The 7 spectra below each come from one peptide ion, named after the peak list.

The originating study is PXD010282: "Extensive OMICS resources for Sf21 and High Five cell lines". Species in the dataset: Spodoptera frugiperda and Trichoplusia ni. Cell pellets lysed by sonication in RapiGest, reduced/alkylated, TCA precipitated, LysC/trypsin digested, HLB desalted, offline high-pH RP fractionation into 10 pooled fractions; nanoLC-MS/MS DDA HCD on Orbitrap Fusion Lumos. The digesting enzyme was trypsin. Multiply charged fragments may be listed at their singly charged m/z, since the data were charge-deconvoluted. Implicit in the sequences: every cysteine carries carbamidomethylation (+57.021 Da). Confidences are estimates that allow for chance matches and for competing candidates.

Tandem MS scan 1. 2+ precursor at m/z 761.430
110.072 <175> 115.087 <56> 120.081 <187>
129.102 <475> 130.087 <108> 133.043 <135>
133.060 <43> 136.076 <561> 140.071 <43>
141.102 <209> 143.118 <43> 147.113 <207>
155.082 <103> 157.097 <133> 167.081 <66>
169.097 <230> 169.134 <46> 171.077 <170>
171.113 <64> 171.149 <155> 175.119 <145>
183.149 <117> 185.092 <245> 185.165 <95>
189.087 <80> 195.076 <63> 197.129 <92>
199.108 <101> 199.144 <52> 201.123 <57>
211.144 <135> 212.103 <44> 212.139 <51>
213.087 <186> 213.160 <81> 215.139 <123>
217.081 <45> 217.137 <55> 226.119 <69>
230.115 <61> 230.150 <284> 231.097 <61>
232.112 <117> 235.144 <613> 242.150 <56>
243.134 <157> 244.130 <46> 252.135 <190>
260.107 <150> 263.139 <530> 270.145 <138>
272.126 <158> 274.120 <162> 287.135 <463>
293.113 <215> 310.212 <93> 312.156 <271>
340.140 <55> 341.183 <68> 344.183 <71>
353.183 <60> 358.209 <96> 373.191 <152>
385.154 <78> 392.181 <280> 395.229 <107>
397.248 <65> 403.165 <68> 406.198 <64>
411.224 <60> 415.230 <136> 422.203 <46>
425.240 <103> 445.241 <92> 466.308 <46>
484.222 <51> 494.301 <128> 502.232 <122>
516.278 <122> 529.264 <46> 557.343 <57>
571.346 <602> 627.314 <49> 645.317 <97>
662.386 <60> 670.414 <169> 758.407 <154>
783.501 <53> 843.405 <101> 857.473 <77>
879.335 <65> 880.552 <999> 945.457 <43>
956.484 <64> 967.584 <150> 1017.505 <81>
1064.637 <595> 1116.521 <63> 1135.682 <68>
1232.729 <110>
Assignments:
ion	m/z
y1	147.113
y5	571.346
y6	670.414
y7	783.501
y8	880.552
y9	967.584
y10	1064.637
y11	1135.682
y12	1232.729
b2	189.087
y1-H2O	129.102
y1-NH3	130.087
b2-H2O	171.077
b3-H2O	272.126
internal-TPA-H2O	252.135
internal-TPA	270.145
internal-PIV	310.212
internal-VPD	312.156
internal-PAPS	353.183
internal-PSPI	395.229
internal-SPIV	397.248
internal-VPDV	411.224
internal-IVPD	425.240
internal-PSPIV	494.301
Candidates, best first:
1. TSTPAPSPIVPDVIK (99%)
Calculated mass: 1520.8450 Da
Share of listed intensity explained: 35%
Cleavages seen: 10 of 14

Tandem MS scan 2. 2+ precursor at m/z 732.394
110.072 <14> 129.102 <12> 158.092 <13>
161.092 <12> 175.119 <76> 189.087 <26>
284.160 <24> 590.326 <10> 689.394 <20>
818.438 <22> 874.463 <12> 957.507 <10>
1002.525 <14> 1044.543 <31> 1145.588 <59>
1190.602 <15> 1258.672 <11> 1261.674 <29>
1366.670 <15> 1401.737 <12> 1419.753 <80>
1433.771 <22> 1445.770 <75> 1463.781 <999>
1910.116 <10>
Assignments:
ion	m/z
y1	175.119
y5	590.326
y6	689.394
y7	818.438
b2	189.087
b8	874.463
b9	1002.525
b11	1190.602
y1-NH3	158.092
y8-NH3	957.507
y9-NH3	1044.543
y10-NH3	1145.588
y11-NH3	1258.672
b3-H2O	284.160
a2	161.092
precursor	1463.781
Candidates, best first:
1. STITSREVQTSVR (99%)
Calculated mass: 1462.7740 Da
Share of listed intensity explained: 83%
Cleavages seen: 7 of 12
Protein: Histone H2B (LOC118278906, A0A9R0DHW5)
Location: 86-98

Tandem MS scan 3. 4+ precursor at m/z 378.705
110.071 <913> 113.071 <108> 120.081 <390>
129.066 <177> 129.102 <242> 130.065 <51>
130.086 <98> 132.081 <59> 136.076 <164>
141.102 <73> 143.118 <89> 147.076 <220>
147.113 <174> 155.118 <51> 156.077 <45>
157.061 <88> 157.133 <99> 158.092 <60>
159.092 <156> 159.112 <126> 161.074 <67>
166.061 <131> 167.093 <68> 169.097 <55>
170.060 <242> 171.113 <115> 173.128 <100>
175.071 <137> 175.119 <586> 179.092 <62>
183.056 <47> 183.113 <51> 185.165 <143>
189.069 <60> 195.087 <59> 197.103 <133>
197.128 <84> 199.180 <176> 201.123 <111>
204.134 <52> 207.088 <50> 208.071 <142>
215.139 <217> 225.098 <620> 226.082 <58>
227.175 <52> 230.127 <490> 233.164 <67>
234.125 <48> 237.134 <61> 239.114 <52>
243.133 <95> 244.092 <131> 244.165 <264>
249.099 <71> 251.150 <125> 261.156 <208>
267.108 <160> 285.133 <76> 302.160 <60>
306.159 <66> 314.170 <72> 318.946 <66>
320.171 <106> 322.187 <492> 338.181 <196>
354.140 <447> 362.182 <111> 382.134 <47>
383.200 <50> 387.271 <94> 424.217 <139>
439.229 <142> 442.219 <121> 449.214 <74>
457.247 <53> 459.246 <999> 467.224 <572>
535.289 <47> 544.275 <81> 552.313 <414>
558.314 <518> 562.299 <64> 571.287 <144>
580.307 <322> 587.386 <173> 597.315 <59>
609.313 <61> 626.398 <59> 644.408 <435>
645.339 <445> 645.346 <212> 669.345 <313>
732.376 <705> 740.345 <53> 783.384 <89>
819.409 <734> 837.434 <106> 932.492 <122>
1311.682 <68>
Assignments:
ion	m/z
y1	175.119
y2	322.187
y3	459.246
y3^2+	230.127
y4	558.314
y5	645.346
y6	732.376
y7	819.409
y8	932.492
y11	1311.682
b2	201.123
b3	338.181
b4	467.224
b5	580.307
b12^2+	669.345
y1-NH3	158.092
y3-NH3	442.219
y5-H2O^2+	314.170
b2-H2O	183.113
b3-H2O	320.171
b4-H2O	449.214
b5-H2O	562.299
a2	173.128
a4	439.229
a5	552.313
internal-SS-CO	147.076
internal-SS-H2O	157.061
internal-SS	175.071
internal-SH-CO	197.103
internal-LL-CO	199.180
internal-SH-H2O	207.088
internal-EL-CO	215.139
internal-SH	225.098
internal-LL	227.175
internal-VH	237.134
internal-HE-CO	239.114
internal-EL	243.133
internal-HE-H2O	249.099
internal-HE	267.108
internal-HF	285.133
internal-SHE	354.140
immonium H	110.071
immonium F	120.081
Candidates, best first:
1. LSHELLSSSVHFR (99%)
Calculated mass: 1510.7892 Da
Share of listed intensity explained: 65%
Cleavages seen: 11 of 12

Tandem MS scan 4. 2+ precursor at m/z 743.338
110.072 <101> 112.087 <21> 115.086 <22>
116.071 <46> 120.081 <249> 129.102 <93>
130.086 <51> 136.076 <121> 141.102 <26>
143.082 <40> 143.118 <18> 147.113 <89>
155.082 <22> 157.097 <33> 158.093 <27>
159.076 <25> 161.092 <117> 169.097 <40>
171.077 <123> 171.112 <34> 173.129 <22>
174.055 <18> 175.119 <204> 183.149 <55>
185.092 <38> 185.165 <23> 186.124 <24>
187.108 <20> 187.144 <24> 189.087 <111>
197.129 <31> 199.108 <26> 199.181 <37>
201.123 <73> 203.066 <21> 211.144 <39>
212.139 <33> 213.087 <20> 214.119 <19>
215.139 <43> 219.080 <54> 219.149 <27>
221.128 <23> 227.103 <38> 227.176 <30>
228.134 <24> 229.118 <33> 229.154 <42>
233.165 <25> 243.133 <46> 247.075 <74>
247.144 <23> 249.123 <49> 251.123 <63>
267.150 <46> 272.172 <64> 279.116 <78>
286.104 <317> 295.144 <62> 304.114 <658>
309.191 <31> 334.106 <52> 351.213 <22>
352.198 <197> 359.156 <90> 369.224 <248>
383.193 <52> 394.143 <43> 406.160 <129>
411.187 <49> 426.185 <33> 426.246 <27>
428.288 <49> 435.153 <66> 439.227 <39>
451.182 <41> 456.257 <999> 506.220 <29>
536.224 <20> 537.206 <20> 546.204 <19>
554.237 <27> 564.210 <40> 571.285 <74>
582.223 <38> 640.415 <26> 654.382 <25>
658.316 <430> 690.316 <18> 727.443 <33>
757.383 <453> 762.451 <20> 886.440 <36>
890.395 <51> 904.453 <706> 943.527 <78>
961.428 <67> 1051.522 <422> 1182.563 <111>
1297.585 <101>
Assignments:
ion	m/z
y1	175.119
y2	272.172
y3	369.224
y4	456.257
y5	571.285
y6	658.316
y7	757.383
y8	904.453
y9	1051.522
y10	1182.563
y11	1297.585
b2	189.087
b3	304.114
b4	435.153
b5	582.223
y1-NH3	158.093
y3-H2O	351.213
y3-NH3	352.198
y4-NH3	439.227
y8-H2O	886.440
b2-H2O	171.077
b3-H2O	286.104
b5-H2O	564.210
a2	161.092
internal-SP-CO	157.097
internal-VS-H2O	169.097
internal-SP	185.092
internal-VS	187.108
internal-SD	203.066
internal-DM-CO	219.080
internal-FV-CO	219.149
internal-DM	247.075
internal-FV	247.144
internal-MF-CO	251.123
internal-FF-CO	267.150
internal-MF	279.116
internal-FF	295.144
internal-SDM	334.106
internal-DMF	394.143
internal-MFF	426.185
immonium R-NH3	112.087
immonium F	120.081
Candidates, best first:
1. TSDMFFVSDSPPR (99%)
Calculated mass: 1484.6606 Da
Share of listed intensity explained: 73%
Cleavages seen: 11 of 12

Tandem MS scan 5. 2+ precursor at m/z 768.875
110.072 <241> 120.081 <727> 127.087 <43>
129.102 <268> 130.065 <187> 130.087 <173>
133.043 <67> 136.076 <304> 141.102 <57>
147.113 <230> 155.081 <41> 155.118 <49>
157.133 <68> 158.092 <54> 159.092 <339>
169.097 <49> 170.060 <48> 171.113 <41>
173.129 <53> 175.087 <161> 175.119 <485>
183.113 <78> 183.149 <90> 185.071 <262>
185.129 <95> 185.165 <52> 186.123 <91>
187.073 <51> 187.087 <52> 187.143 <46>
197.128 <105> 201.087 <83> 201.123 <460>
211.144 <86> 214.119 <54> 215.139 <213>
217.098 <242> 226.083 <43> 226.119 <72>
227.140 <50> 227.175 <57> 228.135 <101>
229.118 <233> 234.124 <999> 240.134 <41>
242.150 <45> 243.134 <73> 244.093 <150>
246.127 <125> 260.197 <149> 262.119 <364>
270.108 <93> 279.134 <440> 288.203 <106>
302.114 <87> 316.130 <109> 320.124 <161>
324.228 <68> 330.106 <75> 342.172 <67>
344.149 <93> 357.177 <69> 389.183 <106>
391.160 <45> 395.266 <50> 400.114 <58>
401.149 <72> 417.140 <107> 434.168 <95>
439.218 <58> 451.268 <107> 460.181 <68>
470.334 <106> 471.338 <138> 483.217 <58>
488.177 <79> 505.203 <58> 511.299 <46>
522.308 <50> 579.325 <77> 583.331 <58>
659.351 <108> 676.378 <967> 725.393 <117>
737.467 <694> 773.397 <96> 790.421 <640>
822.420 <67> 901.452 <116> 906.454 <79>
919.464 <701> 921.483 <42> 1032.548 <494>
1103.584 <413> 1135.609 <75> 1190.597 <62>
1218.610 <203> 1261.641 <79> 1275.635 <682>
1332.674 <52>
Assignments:
ion	m/z
y1	175.119
y2	288.203
y3	451.268
y4	522.308
y5	579.325
y6	676.378
y7	790.421
y8	919.464
y9	1032.548
y10	1103.584
y11	1218.610
y12	1275.635
b2	262.119
b4	434.168
b5	505.203
y1-NH3	158.092
y6-NH3	659.351
y7-NH3	773.397
y8-H2O	901.452
b3-NH3	302.114
b4-NH3	417.140
b5-NH3	488.177
a2	234.124
internal-PG-CO	127.087
internal-PG	155.081
internal-AL-CO	157.133
internal-AL	185.129
internal-DA	187.073
internal-LE-CO	215.139
internal-EN-H2O	226.083
internal-PGA	226.119
internal-LE	243.134
internal-EN	244.093
internal-FGD	320.124
internal-LEN	357.177
internal-PGAY	389.183
internal-FGDA	391.160
immonium F	120.081
immonium Y	136.076
Candidates, best first:
1. NFGDALENPGAYLR (99%)
Calculated mass: 1535.7369 Da
Share of listed intensity explained: 56%
Cleavages seen: 12 of 13

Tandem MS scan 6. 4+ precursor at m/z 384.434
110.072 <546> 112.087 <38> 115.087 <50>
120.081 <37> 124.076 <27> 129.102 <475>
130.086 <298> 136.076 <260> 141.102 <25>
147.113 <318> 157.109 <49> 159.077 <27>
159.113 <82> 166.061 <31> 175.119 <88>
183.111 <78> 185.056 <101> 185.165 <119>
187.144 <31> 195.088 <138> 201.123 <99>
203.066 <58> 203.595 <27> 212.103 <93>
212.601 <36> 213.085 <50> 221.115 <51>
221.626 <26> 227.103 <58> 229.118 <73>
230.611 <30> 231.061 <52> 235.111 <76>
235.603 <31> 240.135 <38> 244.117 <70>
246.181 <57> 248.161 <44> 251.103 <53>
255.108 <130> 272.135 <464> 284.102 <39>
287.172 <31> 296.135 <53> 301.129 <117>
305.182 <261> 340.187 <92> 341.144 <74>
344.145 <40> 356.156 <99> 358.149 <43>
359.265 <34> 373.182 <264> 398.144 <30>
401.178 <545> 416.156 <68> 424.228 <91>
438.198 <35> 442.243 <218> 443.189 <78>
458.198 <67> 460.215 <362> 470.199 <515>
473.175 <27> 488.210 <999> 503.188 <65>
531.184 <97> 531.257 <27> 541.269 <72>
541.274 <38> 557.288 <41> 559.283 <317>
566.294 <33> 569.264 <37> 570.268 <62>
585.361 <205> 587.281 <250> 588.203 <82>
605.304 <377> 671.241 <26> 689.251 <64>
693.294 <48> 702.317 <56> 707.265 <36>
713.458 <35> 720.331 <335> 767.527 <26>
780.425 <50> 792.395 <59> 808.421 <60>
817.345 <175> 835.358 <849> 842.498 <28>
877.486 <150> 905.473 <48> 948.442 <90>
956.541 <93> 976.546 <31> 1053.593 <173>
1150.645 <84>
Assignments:
ion	m/z
y1	147.113
y2	248.161
y3	305.182
y4	442.243
y4^2+	221.626
y5	605.304
y6	720.331
y7	835.358
y8	948.442
b2	272.135
b3	401.178
b4	488.210
b5	587.281
y1-H2O	129.102
y1-NH3	130.086
y3-H2O	287.172
y4-H2O	424.228
y6-H2O	702.317
y7-H2O	817.345
b2-NH3	255.108
b4-H2O	470.199
b4-H2O^2+	235.603
b5-H2O	569.264
a3	373.182
a4	460.215
a5	559.283
internal-GT	159.077
internal-HG	195.088
internal-ID-CO	201.123
internal-DD-CO	203.066
internal-ID	229.118
internal-DD	231.061
internal-HGT	296.135
internal-YH	301.129
internal-IDD	344.145
internal-YHG	358.149
internal-DYH	416.156
internal-DYHG	473.175
internal-DDYH	531.184
immonium H	110.072
immonium R-NH3	112.087
immonium Y	136.076
Candidates, best first:
1. RDESVIDDYHGTK (99%)
Calculated mass: 1533.7059 Da
Share of listed intensity explained: 72%
Cleavages seen: 11 of 12

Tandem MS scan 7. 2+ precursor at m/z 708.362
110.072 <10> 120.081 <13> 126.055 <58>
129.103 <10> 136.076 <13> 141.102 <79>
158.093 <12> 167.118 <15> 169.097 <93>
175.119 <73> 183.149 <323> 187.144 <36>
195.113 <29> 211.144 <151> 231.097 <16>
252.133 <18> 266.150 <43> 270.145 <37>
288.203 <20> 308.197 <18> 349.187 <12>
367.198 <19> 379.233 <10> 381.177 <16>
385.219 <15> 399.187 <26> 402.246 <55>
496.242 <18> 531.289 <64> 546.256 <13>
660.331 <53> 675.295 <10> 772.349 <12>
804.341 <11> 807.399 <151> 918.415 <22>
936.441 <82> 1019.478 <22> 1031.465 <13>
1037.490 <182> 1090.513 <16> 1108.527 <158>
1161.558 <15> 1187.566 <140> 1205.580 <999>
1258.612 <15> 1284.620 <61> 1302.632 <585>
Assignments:
ion	m/z
y1	175.119
y2	288.203
y3	402.246
y4	531.289
y5	660.331
y6	807.399
y7	936.441
y8	1037.490
y9	1108.527
y10	1205.580
y11	1302.632
b2	211.144
b3	308.197
b4	379.233
y1-NH3	158.093
y3-NH3	385.219
y8-H2O	1019.478
y9-H2O	1090.513
y9-NH3^2+	546.256
y10-H2O	1187.566
y11-H2O	1284.620
a2	183.149
internal-PA-CO	141.102
internal-PP-CO	167.118
internal-PA	169.097
internal-PP	195.113
internal-TE	231.097
internal-PAT-H2O	252.133
internal-PPA	266.150
internal-PAT	270.145
internal-PPAT	367.198
internal-PATE	399.187
internal-PPATE	496.242
internal-PATEFE	675.295
immonium F	120.081
Candidates, best first:
1. LPPATEFEENLR (99%)
Calculated mass: 1414.7092 Da
Share of listed intensity explained: 94%
Cleavages seen: 11 of 11